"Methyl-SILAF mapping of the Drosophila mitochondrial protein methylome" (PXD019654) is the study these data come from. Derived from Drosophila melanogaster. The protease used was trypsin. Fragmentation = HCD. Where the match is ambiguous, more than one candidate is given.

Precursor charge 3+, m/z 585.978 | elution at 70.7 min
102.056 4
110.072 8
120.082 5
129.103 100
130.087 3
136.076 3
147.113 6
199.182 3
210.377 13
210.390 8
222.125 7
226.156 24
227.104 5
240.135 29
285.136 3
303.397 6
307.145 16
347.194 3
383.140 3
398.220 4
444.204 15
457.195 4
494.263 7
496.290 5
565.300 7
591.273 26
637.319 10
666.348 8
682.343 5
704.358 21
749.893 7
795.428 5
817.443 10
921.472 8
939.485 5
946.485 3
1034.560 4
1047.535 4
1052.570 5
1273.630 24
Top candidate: EKPKPETEIIFHC[+57.0215]K
Match probability: 0.99
Monoisotopic mass: 1754.9025 Da
Backbone bonds with an ion: 10 of 13
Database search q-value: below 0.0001
Species: Drosophila melanogaster
Order not shown by the fragments: E1-K2, P3-K4, P5-E6
Marked peaks: 147.113 [y1], 307.145 [y2], 444.204 [y3], 591.273 [y4], 704.358 [y5], 817.443 [y6], 946.485 [y7], 1047.535 [y8], 1273.630 [y10], 637.319 [y10^2], 749.893 [y12^2], 939.485 [b8], 1052.570 [b9], 129.103 [y1-H2O], 130.087 [y1-NH3], 240.135 [b2-H2O], 921.472 [b8-H2O], 1034.560 [b9-H2O], 102.056 [a1], 226.156 [internal KP], 227.104 [internal PE], 285.136 [internal FH], 398.220 [internal IFH], 457.195 [internal PETE], 682.343 [internal PKPETE], 110.072 [Imm-H], 120.082 [Imm-F]